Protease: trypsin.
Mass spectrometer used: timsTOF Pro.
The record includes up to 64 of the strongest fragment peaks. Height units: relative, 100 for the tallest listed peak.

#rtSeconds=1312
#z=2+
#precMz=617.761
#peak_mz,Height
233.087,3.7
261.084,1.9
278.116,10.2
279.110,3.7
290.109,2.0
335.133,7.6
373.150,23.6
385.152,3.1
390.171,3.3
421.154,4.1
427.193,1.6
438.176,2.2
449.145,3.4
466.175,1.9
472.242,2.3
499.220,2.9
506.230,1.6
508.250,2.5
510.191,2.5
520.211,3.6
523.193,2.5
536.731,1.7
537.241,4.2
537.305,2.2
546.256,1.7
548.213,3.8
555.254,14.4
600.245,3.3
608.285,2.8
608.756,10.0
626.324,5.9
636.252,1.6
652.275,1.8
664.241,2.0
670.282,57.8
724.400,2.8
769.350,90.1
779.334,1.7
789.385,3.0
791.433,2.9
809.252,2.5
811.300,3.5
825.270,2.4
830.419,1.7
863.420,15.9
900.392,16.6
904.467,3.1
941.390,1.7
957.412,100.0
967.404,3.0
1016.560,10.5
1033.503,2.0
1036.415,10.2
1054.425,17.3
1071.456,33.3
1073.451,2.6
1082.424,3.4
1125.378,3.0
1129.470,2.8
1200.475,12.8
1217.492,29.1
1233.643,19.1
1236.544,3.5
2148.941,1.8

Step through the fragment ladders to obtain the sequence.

Taking the precursor at m/z 617.761 with its charge of 2+, we get a neutral mass of 1233.507 Da.

y series, reading in from the C-terminus, initial value water plus a proton (19.018):
y? 555.254: +536.236 = residues not identified by this step
y? 670.282: +115.028 = D
y? 769.350: +99.068 = V
y? 900.392: +131.042 = M
y? 957.412: +57.020 = G
y? 1071.456: +114.044 = N
From the last y ion to the intact peptide (MH+): 163.06 = Y

The b ladder begins at 1.007 (a proton) and is read from the N-terminus:
b2 278.116: +277.109 = tentatively N + Y, order unknown
b3 335.133: +57.017 = G
b4 466.175: +131.042 = M

So far the sequence reads YNGMVD[536.236], with masses in place of the unread parts.

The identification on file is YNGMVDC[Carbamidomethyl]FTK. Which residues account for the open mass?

- C[Carbamidomethyl]FTK: calculated 536.242, observed 536.236
The whole peptide comes to 1233.516 Da, against 1233.507 measured.

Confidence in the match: confident
Ion assignments: 957.412 = y8; 769.350 = y6; 670.282 = y5; 1071.456 = y9; 1054.425 = y9-NH3; 900.392 = y7; 555.254 = y4; 278.116 = b2; 608.756 = p-H2O²⁺; 335.133 = b3; 537.241 = y4-H2O; 548.213 = b5-NH3; 449.145 = b4-NH3; 438.176 = a4; 261.084 = b2-NH3; 466.175 = b4; 652.275 = y5-H2O